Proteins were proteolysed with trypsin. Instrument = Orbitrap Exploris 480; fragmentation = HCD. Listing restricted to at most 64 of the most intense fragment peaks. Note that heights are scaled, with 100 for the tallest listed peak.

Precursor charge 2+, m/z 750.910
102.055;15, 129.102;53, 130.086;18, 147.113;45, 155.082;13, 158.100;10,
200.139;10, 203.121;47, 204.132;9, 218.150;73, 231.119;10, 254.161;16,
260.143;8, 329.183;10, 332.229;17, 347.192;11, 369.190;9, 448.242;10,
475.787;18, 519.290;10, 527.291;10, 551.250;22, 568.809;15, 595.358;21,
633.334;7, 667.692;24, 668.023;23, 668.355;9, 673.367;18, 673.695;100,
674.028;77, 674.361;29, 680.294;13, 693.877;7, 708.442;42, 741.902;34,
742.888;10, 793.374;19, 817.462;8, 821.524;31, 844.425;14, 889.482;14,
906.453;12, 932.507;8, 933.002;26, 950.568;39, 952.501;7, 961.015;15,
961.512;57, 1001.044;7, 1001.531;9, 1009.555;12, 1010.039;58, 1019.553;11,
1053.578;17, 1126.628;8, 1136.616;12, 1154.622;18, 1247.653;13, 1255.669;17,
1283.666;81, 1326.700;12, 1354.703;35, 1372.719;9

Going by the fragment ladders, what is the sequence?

Precursor record: m/z 750.910 | charge 2+ | neutral mass 1499.805 Da.

The y series is read from the C-terminus and starts from water plus a proton (19.018):
y1 147.113: +128.095 = K
y2 218.150: +71.037 = A
y3 347.192: +129.042 = E
y4 448.242: +101.050 = T
y5 551.250: +103.008 = C
y6 680.294: +129.044 = E
y7 793.374: +113.080 = L/I
y8 906.453: +113.079 = L/I
y9 1019.553: +113.100 = L/I
y11 1247.653: +228.100 = a mass that would fit D + L/I, or E + V, or M + P, or N + N
Difference between MH+ and the last y ion: 253.16 = a mass that would fit P + R

Stepping through the b ions from the N-terminus, beginning from a proton (1.007):
b2 254.161: +253.154 = a mass that would fit P + R
b3 369.190: +115.029 = D
b5 595.358: +226.168 = a mass that would fit L/I + L/I
b6 708.442: +113.084 = L/I
b7 821.524: +113.082 = L/I
b8 950.568: +129.044 = E
b9 1053.578: +103.010 = C
b10 1154.622: +101.044 = T
b11 1283.666: +129.044 = E
b12 1354.703: +71.037 = A
From the last b ion to the whole peptide (MH+ - H2O): 128.10 = K

b 369.190 plus y 1019.553 differs from the neutral mass plus two protons by 113.08 = L/I

Together the steps give <253.154>DLLLLECTEAK, with each open stretch written as its mass. L stands for leucine or isoleucine, which have the same mass.

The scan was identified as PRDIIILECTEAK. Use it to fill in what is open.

253.154 Da is PR, whose residues add up to 253.154.
Total: 1499.802 Da calculated, 1499.805 Da from the precursor.

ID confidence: 99%
What each peak is: 102.06 (immonium E), 129.10 (y1-18), 130.09 (y1-17), 147.11 (y1), 200.14 (y2-18), 218.15 (y2), 254.16 (b2), 329.18 (y3-18), 347.19 (y3), 369.19 (b3), 448.24 (y4), 475.79 (b8^2), 527.29 (b9^2), 551.25 (y5), 568.81 (b10-18^2), 595.36 (b5), 633.33 (b11-18^2), 680.29 (y6), 693.88 (y12-17^2), 708.44 (b6), 741.90 (precursor-18^2), 793.37 (y7), 821.52 (b7), 906.45 (y8), 950.57 (b8), 1001.53 (y9-18), 1019.55 (y9), 1053.58 (b9), 1126.63 (a10), 1136.62 (b10-18), 1154.62 (b10), 1247.65 (y11), 1255.67 (a11), 1283.67 (b11), 1326.70 (a12), 1354.70 (b12)